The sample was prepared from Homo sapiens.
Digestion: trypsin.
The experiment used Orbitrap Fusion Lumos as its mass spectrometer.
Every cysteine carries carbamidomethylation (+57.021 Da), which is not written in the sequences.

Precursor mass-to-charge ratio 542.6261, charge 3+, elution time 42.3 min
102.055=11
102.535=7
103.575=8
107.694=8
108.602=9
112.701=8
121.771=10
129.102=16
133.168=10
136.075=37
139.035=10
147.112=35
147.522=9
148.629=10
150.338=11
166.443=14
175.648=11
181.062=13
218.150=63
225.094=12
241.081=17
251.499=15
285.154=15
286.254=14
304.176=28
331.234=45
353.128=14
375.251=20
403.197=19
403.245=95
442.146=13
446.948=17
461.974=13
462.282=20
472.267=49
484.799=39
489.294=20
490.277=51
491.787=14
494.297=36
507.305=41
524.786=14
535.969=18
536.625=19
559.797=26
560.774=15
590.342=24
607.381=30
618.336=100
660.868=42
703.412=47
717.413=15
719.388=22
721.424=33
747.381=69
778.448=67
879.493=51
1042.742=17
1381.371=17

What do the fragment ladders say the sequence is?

With a charge of 3+, the precursor at m/z 542.6261 amounts to 1624.856 Da as a neutral molecule.

Series: y; read from: C-terminus; start: water plus a proton (19.018):
y1 147.112: +128.094 = K
y2 218.150: +71.038 = A
y3 331.234: +113.084 = L/I
y4 494.297: +163.063 = Y
y5 607.381: +113.084 = L/I
y6 721.424: +114.043 = N
y7 778.448: +57.024 = G
y8 879.493: +101.045 = T
From the final y ion to the full peptide (MH+): 746.37 = a gap, not read here

b ions in order from the N-terminus, measured from a proton (1.007):
b2 304.176: +303.169 = perhaps F + R (order unknown)
b3 403.245: +99.069 = V
b4 490.277: +87.032 = S
b5 618.336: +128.059 = Q
b6 747.381: +129.045 = E

What the steps support is [303.169]VSQETGNLYLAK; they leave the rest open. Each L may be isoleucine.

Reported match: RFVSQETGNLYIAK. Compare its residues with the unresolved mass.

303.169 = RF (calculated 303.170)
The peptide's calculated mass is 1624.857 Da.

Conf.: firm, 99%
Explained peaks: imm E (102.055); y1-H2O (129.102); imm Y (136.075); y1 (147.112); y2 (218.150); int. GNL (285.154); b2 (304.176); y3 (331.234); a3 (375.251); b3 (403.245); a4 (462.282); b4-H2O (472.267); b4 (490.277); y4 (494.297); precursor-H2O+++ (536.625); y10-H2O++ (559.797); a5 (590.342); y5 (607.381); b5 (618.336); a6 (719.388); y6 (721.424); b6 (747.381); y7 (778.448); y8 (879.493)